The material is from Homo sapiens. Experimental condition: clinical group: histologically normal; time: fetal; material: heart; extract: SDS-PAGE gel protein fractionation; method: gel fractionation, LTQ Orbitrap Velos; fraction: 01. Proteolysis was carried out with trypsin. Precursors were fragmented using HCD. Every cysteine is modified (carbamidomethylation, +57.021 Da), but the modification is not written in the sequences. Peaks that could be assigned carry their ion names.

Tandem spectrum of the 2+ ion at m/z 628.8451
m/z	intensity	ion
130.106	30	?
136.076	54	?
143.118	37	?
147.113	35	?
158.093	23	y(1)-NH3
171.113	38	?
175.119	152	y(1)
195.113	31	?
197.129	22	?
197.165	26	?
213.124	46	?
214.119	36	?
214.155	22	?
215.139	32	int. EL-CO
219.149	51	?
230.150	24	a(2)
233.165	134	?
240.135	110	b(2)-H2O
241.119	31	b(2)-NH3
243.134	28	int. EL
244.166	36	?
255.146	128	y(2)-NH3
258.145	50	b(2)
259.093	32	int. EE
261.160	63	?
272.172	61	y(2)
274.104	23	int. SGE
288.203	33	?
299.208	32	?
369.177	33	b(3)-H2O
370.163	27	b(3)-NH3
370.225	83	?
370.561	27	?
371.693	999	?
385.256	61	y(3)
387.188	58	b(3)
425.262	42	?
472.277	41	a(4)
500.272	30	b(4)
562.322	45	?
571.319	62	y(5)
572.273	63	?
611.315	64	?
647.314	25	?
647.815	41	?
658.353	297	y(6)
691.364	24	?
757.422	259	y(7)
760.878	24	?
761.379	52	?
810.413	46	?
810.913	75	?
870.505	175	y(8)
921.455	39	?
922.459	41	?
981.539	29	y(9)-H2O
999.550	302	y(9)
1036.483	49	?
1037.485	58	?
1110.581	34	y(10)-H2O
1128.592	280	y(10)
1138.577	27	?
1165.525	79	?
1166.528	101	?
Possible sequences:
1) KEELVSGELPR - high, 99%
PTMs: none
Calculated monoisotopic mass: 1255.6772 Da
Mass error: -1.2 ppm
Share of listed intensity explained: 47%
Backbone bonds with an ion: 9 of 10
Species: Homo sapiens
Order not fixed by the main ion series: G7-E8